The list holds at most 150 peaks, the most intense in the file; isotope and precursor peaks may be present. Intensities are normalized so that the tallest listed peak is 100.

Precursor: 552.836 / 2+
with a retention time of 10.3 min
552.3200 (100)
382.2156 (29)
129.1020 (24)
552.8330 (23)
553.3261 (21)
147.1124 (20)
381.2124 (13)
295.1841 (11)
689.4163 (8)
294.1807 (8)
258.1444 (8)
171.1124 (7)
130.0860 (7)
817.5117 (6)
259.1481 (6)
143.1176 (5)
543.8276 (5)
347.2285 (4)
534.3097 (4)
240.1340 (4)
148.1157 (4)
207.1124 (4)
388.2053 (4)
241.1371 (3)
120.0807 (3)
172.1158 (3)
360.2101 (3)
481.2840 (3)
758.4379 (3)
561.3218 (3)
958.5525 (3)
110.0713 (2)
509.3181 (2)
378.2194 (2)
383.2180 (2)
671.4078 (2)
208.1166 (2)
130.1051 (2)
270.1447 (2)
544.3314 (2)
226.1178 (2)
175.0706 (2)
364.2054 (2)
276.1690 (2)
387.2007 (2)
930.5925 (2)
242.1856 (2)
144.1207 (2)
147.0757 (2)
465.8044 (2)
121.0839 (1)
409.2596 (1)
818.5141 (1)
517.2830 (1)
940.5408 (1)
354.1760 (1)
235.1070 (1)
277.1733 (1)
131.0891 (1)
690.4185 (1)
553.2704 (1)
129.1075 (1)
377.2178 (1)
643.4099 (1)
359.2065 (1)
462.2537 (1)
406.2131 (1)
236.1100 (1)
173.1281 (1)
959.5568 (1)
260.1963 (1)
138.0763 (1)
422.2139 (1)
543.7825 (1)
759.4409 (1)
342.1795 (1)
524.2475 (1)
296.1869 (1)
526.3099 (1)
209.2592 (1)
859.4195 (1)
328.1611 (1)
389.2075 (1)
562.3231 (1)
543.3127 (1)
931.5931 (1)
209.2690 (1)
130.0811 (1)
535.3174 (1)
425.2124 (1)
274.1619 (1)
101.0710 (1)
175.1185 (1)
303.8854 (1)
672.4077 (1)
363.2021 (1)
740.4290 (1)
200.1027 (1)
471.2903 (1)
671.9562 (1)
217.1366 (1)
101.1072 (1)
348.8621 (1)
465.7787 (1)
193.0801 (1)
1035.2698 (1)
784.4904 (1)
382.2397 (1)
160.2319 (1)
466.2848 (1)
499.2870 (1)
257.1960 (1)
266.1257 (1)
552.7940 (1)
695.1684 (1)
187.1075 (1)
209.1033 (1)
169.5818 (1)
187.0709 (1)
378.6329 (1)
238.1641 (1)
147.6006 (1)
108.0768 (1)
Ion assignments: 147.11: y1, 260.20: y2, 347.23: y3, 462.25: y4, 561.32: y5, 689.42: y6, 817.51: y7, 409.26: y7^2, 930.59: y8, 465.80: y8^2, 509.32: y9^2, 175.07: b2, 643.41: b6, 758.44: b7, 958.55: b9, 129.10: y1-H2O, 130.09: y1-NH3, 242.19: y2-H2O, 543.31: y5-H2O, 671.41: y6-H2O, 270.14: b3-H2O, 740.43: b7-H2O, 940.54: b9-H2O, 147.08: a2, 543.83: parent-H2O^2, 552.83: parent^2, 471.29: internal-KKVD, 101.11: immonium K, 131.09: y1-NH3 iso1, 148.12: y1 iso1, 544.33: parent-H2O^2 iso1, 562.32: y5 iso1, 672.41: y6-H2O iso1, 690.42: y6 iso1, 759.44: b7 iso1, 818.51: y7 iso1, 931.59: y8 iso1, 959.56: b9 iso1
Plausible peptides:
1. SSLKKVDSLK, probability 0.99
Modifications: none
Organism: Homo sapiens
Order not shown by the fragments: none

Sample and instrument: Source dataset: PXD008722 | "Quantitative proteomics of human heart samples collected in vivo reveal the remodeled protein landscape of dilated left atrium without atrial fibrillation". The sample is from Homo sapiens. Experimental condition: material: right atrium biopsy; clinical group: mitral valve regurgitation; fraction: 3. The proteins underwent trypsin digestion. Instrument used: Q Exactive. Fragmentation used: HCD.